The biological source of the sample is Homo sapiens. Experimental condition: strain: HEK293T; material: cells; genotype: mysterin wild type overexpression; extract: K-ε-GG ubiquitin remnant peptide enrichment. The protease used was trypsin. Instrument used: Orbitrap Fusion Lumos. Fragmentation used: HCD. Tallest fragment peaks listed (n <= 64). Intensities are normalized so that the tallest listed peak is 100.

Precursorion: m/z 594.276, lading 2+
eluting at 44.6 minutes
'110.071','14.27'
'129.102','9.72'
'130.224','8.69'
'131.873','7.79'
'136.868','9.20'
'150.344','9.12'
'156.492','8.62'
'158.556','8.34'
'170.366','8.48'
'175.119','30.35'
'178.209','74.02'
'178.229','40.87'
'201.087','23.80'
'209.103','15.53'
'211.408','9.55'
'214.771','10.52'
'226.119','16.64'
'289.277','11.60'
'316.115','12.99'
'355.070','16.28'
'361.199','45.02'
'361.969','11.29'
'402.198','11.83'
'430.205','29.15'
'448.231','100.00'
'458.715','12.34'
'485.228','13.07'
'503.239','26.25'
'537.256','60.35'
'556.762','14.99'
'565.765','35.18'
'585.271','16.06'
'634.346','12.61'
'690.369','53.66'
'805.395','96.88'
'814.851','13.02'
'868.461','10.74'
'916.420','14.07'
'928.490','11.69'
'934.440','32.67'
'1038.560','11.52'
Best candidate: [-17.0265]-QAAEDK[+114.0429]SWR
How sure: 0.99
Calculated monoisotopic mass: 1186.5367 Da; Matched intensity: 49%; Bond coverage: 7 of 8
Peaks accounted for: 175.119: y_1, 361.199: y_2, 448.231: y_3, 690.369: y_4, 805.395: y_5, 934.440: y_6, 503.239: y_7 2+, 916.420: y_6-H2O, 458.715: y_6-H2O 2+, 226.119: a_3, 585.271: precursor-H2O 2+, 201.087: AE internal, 316.115: AED internal